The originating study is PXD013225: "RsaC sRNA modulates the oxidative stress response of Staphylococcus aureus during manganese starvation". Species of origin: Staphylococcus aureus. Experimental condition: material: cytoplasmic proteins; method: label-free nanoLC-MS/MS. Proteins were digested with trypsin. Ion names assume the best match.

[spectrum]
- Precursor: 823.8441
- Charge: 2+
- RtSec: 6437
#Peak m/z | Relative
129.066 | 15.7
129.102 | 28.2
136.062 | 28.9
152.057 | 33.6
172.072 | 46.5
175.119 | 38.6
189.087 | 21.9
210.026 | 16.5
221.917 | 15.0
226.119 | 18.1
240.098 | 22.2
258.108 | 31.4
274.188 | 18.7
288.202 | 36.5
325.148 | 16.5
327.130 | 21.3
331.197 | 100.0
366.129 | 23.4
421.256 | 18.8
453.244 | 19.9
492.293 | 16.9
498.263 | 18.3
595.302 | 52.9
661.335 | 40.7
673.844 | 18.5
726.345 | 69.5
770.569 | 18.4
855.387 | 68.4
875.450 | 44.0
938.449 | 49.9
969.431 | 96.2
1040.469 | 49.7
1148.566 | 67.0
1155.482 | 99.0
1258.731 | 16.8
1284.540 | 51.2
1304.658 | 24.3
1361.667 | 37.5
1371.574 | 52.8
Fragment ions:
175.119,y1
189.087,ST internal
258.108,b3-18
274.188,y2
421.256,y3
492.293,y4
595.302,y5
726.345,y6
855.387,y7
969.431,y8
1040.469,y9
1284.540,y11
1371.574,y12
Proposed sequence: SSTSEDANEMCAFVR, almost certain, 99%
Mods: none | Precursor mass error: +1.5 ppm | Intensity explained: 40% | Bonds covered: 11 of 14 | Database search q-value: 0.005 | Neutral mass: 1645.674 Da | Order not shown by the fragments: S1-T3, E5-D6